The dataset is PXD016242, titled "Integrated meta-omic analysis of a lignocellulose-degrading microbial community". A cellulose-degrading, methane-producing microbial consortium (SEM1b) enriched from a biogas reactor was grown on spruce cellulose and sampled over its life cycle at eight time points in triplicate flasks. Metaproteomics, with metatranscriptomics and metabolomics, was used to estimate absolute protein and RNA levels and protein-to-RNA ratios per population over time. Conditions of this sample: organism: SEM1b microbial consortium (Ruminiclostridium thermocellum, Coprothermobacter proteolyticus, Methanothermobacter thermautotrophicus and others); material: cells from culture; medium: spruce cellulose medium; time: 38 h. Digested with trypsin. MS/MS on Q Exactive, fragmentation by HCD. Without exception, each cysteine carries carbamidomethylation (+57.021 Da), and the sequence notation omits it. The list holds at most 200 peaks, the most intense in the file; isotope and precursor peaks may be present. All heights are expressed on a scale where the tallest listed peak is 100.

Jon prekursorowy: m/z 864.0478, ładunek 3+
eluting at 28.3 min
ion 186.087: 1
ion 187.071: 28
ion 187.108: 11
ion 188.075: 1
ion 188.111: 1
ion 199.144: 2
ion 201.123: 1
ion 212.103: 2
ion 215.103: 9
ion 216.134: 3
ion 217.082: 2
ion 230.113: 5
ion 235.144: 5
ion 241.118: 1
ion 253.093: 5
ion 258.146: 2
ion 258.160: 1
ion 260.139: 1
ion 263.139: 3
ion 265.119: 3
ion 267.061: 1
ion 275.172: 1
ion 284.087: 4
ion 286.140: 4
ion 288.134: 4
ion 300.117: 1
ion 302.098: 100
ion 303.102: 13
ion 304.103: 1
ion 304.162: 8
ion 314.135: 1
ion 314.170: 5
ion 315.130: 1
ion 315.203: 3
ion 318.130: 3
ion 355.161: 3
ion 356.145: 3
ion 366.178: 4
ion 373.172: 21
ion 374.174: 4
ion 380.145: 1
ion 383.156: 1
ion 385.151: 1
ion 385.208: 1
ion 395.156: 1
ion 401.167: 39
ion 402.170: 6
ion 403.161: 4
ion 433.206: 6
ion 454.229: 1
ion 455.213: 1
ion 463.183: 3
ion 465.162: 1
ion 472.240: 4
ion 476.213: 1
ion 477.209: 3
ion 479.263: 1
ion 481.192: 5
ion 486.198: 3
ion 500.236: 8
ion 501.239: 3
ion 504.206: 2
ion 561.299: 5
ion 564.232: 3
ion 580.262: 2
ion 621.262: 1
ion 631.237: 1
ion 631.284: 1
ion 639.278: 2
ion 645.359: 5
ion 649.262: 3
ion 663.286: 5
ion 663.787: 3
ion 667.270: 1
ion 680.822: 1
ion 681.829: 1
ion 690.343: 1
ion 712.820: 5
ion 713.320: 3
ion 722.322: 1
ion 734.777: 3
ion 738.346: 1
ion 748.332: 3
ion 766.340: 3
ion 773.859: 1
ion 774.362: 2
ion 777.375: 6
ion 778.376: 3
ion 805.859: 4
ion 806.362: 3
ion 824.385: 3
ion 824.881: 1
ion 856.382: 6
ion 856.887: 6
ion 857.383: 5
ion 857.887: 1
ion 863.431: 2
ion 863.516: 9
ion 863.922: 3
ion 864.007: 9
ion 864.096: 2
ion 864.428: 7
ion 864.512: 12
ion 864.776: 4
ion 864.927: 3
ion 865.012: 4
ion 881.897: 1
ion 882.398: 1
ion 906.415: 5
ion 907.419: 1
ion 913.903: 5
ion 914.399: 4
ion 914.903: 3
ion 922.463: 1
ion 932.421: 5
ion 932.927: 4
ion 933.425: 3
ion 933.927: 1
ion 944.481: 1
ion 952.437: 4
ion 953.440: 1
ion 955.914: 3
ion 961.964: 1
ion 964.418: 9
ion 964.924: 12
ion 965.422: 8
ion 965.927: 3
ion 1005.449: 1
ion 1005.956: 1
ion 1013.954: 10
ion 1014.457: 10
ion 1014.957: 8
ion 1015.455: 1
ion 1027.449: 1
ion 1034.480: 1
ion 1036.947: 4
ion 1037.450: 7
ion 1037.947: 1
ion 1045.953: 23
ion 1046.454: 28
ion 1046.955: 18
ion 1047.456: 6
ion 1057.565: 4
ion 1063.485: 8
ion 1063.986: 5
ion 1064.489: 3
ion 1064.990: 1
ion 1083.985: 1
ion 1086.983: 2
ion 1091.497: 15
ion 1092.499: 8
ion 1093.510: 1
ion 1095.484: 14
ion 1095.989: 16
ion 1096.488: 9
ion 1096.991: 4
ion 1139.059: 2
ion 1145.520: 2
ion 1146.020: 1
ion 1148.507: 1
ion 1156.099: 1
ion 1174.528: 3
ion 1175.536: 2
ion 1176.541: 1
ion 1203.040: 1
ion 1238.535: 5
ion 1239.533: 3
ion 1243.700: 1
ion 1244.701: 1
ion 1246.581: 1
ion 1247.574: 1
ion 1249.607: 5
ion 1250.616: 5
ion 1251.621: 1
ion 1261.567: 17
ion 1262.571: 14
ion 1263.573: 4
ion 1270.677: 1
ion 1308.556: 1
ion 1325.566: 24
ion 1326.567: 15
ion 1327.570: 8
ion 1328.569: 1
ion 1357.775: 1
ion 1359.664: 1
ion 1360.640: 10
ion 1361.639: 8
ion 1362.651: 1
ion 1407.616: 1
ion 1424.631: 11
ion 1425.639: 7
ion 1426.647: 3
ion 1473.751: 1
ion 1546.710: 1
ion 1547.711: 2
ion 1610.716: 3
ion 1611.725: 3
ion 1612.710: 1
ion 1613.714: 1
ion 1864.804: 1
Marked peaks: y_2 +ER (304.162), y_3 +E (433.206), y_4 +K (561.299), y_5 +E (690.343), y_6 +S (777.375), y_7 +E (906.415), y_8 +Q (1034.480), y_9 +G (1091.497), y_10 +M(+15.99) (1238.535), y_11 +S (1325.566), y_12 +V (1424.631), y_12(2+) (712.820), y_13 +W (1610.716), y_13(2+) (805.859), y_14(2+) +T (856.382), y_15(2+) +D (913.903), y_16(2+) +T (964.418), y_17(2+) +Y (1045.953), y_18(2+) +V (1095.484), b_2 +DA (187.071), b_3 +D (302.098), b_4 +V (401.167), b_5 +V (500.236), y_10-CH4SO (1174.528), y_11-CH4SO (1261.567), y_12-CH4SO (1360.640), y_12-NH3 (1407.616), y_12-CH4SO(2+) (680.822), y_13-CH4SO (1546.710), y_13-CH4SO(2+) (773.859), y_14-CH4SO(2+) (824.385), y_15-CH4SO(2+) (881.897), y_16-CH4SO(2+) (932.421), y_16-NH3(2+) (955.914), y_17-CH4SO(2+) (1013.954), y_17-H2O(2+) (1036.947), y_18-CH4SO(2+) (1063.485), y_18-NH3(2+) (1086.983), b_3-H2O (284.087), b_4-H2O (383.156), a_4 (373.172), a_5 (472.240), internal GQ (186.087), internal VS (187.108), internal VV (199.144), internal DV (215.103), internal TD (217.082), internal VY-CO (235.144), internal EK (258.146), internal TW-CO (260.139), internal VY (263.139), internal YT (265.119), internal ADV (286.140), internal TW (288.134), internal TDT-H2O (300.117), internal DVV (314.170), internal GQE (315.130), internal TDT (318.130), internal YTD (380.145), internal DTW-H2O (385.151), internal ADVV (385.208), internal DTW (403.161), internal YTDT (481.192), internal TDTW (504.206), b_2 13C (188.075), internal VS 13C (188.111), b_3 13C (303.102), b_3 13C2 (304.103), a_4 13C (374.174), b_4 13C (402.170), b_5 13C (501.239), y_12(2+) 13C (713.320), y_13-CH4SO(2+) 13C (774.362), y_6 13C (778.376), y_13(2+) 13C (806.362), y_14-CH4SO(2+) 13C (824.881), y_14(2+) 13C (856.887), y_14(2+) 13C2 (857.383), y_14(2+) 13C3 (857.887), y_15-CH4SO(2+) 13C (882.398), y_7 13C (907.419), y_15(2+) 13C (914.399), y_15(2+) 13C2 (914.903), y_16-CH4SO(2+) 13C (932.927), y_16-CH4SO(2+) 13C2 (933.425), y_16-CH4SO(2+) 13C3 (933.927), y_16(2+) 13C (964.924), y_16(2+) 13C2 (965.422), y_16(2+) 13C3 (965.927), y_17-CH4SO(2+) 13C (1014.457), y_17-CH4SO(2+) 13C2 (1014.957), y_17-CH4SO(2+) 13C3 (1015.455), y_17-H2O(2+) 13C (1037.450), y_17-H2O(2+) 13C2 (1037.947), y_17(2+) 13C (1046.454), y_17(2+) 13C2 (1046.955), y_17(2+) 13C3 (1047.456), y_18-CH4SO(2+) 13C (1063.986), y_18-CH4SO(2+) 13C2 (1064.489), y_18-CH4SO(2+) 13C3 (1064.990), y_9 13C (1092.499), y_9 13C2 (1093.510), y_18(2+) 13C (1095.989), y_18(2+) 13C2 (1096.488), y_18(2+) 13C3 (1096.991), y_10-CH4SO 13C (1175.536), y_10-CH4SO 13C2 (1176.541), y_10 13C (1239.533), y_11-CH4SO 13C (1262.571), y_11-CH4SO 13C2 (1263.573), y_11 13C (1326.567), y_11 13C2 (1327.570), y_11 13C3 (1328.569), y_12-CH4SO 13C (1361.639), y_12-CH4SO 13C2 (1362.651), y_12 13C (1425.639), y_12 13C2 (1426.647), y_13-CH4SO 13C (1547.711), y_13 13C (1611.725)
Putative IDs:
* DADVVYTDTWVSM(+15.99)GQESEKEER (99%)
Modifications: oxidation on M13
Theoretical neutral mass: 2589.1177 Da
Error: +1.5 ppm
Protein match: Ornithine carbamoyltransferase (Cthe_1869, A3DGL1)
Measured neutral mass: 2589.122 Da
Order not fixed by the main ion series: D1-A2, E21-R22